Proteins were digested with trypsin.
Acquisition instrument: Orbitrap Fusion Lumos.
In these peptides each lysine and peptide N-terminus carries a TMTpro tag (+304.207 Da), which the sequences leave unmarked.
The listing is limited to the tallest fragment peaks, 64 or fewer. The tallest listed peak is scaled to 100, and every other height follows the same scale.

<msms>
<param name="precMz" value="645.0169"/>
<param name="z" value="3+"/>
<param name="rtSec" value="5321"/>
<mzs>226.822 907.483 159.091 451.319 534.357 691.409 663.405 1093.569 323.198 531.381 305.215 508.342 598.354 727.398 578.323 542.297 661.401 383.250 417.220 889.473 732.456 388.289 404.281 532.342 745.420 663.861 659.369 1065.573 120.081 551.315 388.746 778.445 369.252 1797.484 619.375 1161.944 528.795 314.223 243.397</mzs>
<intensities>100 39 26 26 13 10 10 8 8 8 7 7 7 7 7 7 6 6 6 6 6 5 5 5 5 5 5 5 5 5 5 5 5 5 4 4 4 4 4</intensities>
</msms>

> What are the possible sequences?
1. WSLSEWLEM[+15.9949]K	0.99

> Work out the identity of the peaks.
907.483 = b(5), 159.091 = imm. W, 451.319 = y(1), 534.357 = y(2)-CH4SO, 691.409 = b(3), 1093.569 = b(6), 305.215 = intact tag, 598.354 = y(2), 727.398 = y(3), 578.323 = b(2), 889.473 = b(5)-H2O, 1065.573 = a(6), 778.445 = b(4)

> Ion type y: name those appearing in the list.
y1, y2 and y3.

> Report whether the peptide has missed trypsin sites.
None were missed.

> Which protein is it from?
Uncharacterized protein (Bd1104, Q6MNX3), residues 80 to 89.

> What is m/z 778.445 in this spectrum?
At m/z 778.445 the ion is b(4), which denotes the first 4 residues (WSLS), charge 1+.